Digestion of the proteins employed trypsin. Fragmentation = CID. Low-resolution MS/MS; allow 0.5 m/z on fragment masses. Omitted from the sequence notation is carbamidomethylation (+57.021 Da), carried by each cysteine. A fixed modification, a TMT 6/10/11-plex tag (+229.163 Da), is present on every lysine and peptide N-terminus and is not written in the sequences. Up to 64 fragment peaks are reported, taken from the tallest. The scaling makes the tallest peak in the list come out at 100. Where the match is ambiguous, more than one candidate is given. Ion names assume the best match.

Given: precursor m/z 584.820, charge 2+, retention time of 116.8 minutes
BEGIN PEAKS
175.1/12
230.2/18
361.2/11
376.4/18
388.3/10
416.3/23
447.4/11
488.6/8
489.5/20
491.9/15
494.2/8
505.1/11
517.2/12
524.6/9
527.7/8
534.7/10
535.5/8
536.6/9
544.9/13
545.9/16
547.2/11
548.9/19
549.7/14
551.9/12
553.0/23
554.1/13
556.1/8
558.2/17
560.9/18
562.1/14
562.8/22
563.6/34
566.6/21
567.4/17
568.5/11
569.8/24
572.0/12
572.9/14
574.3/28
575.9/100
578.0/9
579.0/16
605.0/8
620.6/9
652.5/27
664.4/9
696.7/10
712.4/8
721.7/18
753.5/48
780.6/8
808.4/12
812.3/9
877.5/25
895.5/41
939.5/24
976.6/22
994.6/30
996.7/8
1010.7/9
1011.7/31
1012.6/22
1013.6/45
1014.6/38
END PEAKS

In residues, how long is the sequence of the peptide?
8 residues in total.

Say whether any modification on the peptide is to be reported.
No modification to report.

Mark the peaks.
175.1	y1 +R
361.2	y3 +SV
652.5	y6 +GFS
753.5	y7 +T
416.3	b1 +W
574.3	b3 +TG
808.4	b5 +FS
895.5	b6 +S
994.6	b7 +V
877.5	b6-18
976.6	b7-18
388.3	a1
780.6	a5
575.9	precursor-18(2+)

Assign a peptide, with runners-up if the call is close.
WTGFSSVR (prob. 0.99)

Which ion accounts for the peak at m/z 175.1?
At m/z 175.1: y1, corresponding to the last residue (R), charge 1+.

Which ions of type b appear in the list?
b1, b3, b5, b6 and b7.